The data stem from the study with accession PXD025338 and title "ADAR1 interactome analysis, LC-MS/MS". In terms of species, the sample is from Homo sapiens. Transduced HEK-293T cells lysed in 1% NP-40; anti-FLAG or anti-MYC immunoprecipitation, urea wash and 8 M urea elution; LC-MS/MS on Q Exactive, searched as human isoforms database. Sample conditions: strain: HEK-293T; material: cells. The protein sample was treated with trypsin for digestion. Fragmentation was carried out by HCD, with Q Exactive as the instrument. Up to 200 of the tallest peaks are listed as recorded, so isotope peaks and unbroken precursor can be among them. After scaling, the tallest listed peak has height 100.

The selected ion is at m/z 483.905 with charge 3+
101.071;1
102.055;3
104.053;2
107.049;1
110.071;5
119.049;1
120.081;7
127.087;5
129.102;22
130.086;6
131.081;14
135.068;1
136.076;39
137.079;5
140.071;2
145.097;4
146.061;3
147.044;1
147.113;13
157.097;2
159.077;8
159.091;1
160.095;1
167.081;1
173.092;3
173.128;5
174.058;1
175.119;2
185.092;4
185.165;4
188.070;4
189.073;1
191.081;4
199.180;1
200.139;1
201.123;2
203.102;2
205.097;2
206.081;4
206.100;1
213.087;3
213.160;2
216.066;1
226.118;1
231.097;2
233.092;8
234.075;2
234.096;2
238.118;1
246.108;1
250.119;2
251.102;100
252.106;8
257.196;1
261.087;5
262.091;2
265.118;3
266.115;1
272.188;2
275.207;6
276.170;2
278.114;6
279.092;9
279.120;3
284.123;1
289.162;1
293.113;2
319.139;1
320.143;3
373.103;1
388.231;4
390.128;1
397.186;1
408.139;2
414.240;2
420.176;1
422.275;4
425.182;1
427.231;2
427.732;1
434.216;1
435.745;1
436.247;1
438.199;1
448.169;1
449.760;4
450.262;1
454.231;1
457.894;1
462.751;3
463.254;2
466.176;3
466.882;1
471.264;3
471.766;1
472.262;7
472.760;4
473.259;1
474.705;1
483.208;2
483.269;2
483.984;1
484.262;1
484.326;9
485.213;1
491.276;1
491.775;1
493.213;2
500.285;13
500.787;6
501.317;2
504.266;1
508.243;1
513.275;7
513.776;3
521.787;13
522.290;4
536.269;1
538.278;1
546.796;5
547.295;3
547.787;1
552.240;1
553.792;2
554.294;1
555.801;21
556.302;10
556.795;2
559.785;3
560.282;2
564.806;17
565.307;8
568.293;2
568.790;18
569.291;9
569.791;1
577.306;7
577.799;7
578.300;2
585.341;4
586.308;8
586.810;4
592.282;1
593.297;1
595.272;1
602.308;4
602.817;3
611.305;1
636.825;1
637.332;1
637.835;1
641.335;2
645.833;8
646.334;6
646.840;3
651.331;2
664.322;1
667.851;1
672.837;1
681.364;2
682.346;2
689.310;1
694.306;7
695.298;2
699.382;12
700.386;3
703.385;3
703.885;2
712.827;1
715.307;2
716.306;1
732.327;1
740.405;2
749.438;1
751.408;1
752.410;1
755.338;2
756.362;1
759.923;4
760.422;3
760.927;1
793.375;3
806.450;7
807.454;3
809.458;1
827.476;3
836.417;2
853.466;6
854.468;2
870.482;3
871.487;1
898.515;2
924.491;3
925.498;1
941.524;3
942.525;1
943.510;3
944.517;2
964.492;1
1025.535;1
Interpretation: DYETAK(carb)NYFKK
How sure: 80%
Alternative assignments: other (confidence 20%)
Neutral mass: 1448.693 Da
Ion assignments:
147.113	y1 +K
275.207	y2 +K
422.275	y3 +F
585.341	y4 +Y
699.382	y5 +N
870.482	y6 +K(carb)
435.745	y6^2
941.524	y7 +A
471.264	y7^2
521.787	y8^2 +T
586.308	y9^2 +E
408.139	b3 +DYE
129.102	y1-18
130.086	y1-17
257.196	y2-18
427.231	y6-17^2
924.491	y7-17
462.751	y7-17^2
1025.535	y8-17
513.275	y8-17^2
577.306	y9-18^2
577.799	y9-17^2
261.087	b2-18
390.128	b3-18
251.102	a2
145.097	internal-TA-28
173.092	internal-TA
203.102	internal-ET-28
213.087	internal-ET-18
231.097	internal-ET
250.119	internal-NY-28
265.118	internal-YE-28
276.170	internal-FK
278.114	internal-NY
293.113	internal-YE
425.182	internal-NYF
102.055	E immonium
120.081	F immonium
136.076	Y immonium
137.079	Y immonium+i
252.106	a2+i
427.732	y6-17^2+i
436.247	y6^2+i
463.254	y7-17^2+i
471.766	y7^2+i
513.776	y8-17^2+i
522.290	y8^2+i
578.300	y9-17^2+i
586.810	y9^2+i
700.386	y5+i
871.487	y6+i
925.498	y7-17+i
942.525	y7+i